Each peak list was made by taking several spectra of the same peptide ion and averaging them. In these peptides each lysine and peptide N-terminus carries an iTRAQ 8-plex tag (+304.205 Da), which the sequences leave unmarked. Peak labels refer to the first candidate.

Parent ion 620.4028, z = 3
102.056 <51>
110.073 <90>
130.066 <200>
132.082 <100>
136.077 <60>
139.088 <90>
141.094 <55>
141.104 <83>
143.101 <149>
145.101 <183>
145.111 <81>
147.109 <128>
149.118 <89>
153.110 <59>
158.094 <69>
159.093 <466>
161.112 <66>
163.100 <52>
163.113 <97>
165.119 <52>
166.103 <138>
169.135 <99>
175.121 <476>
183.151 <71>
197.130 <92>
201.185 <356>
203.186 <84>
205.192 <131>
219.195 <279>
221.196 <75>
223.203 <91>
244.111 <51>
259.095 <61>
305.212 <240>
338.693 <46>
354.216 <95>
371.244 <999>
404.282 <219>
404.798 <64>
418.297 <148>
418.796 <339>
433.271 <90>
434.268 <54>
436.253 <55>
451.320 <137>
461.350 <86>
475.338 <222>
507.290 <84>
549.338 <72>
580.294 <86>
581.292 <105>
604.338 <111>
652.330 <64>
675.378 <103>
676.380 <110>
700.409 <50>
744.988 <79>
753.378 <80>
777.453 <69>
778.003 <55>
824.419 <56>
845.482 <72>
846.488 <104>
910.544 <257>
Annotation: 175.121 y1 | 371.244 y3 | 700.409 y6 | 910.544 y8 | 404.282 b1 | 418.796 b2^2 | 475.338 b3^2 | 744.988 b8^2 | 158.094 y1-17 | 354.216 y3-17 | 305.212 cleaved tag
Proposed sequence: VKLPLTLDPVR
Match probability: 99%
PTMs: only the fixed ones | Chemical formula: C72[13C]14H151N21[15N]2O21 | Theoretical neutral mass: 1858.1865 Da | Explained intensity: 36% | Protein: Large ribosomal RNA subunit accumulation protein YceD (yceD, P0AB28) | Protein positions: 4-14 | Organism: Escherichia coli

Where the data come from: The sample analysed here came from Escherichia coli. Fragmentation used: HCD.